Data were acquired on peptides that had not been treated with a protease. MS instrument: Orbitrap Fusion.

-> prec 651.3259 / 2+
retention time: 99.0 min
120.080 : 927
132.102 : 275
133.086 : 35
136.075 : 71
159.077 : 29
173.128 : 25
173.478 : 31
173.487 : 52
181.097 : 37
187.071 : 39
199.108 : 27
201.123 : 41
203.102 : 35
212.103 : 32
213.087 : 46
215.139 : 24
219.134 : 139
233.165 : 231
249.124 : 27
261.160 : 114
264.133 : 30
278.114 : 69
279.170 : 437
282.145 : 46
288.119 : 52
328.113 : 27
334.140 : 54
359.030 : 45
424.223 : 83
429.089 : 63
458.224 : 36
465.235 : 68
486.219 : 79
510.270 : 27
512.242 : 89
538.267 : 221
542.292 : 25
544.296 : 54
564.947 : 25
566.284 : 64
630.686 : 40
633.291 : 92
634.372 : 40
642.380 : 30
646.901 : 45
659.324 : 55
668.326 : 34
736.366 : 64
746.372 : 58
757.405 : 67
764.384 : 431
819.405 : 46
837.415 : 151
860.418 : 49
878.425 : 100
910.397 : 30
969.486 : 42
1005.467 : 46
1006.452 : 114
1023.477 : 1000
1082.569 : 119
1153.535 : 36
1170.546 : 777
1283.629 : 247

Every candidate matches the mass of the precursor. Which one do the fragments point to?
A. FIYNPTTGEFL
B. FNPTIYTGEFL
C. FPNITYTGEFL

A: FIYNPTTGEFL. For the b and y ions, the match counts are 13 for A, 8 for B and 8 for C.

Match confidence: very high, 99%
What each peak is: y1 = 132.102; y2 = 279.170; y4 = 465.235; y5 = 566.284; y7 = 764.384; y8 = 878.425; b2 = 261.160; b3 = 424.223; b4 = 538.267; b6 = 736.366; b7 = 837.415; b9 = 1023.477; b10 = 1170.546; y7-H2O = 746.372; y8-H2O = 860.418; b7-H2O = 819.405; b9-H2O = 1005.467; b9-NH3 = 1006.452; a2 = 233.165; a4 = 510.270; internal TG = 159.077; internal PT-H2O = 181.097; internal GE = 187.071; internal PT = 199.108; internal TT = 203.102; internal NP = 212.103; internal YN = 278.114; internal TGE = 288.119; internal GEF = 334.140; internal PTTGE = 486.219; internal PTTGEF = 633.291; imm. F = 120.080; imm. Y = 136.075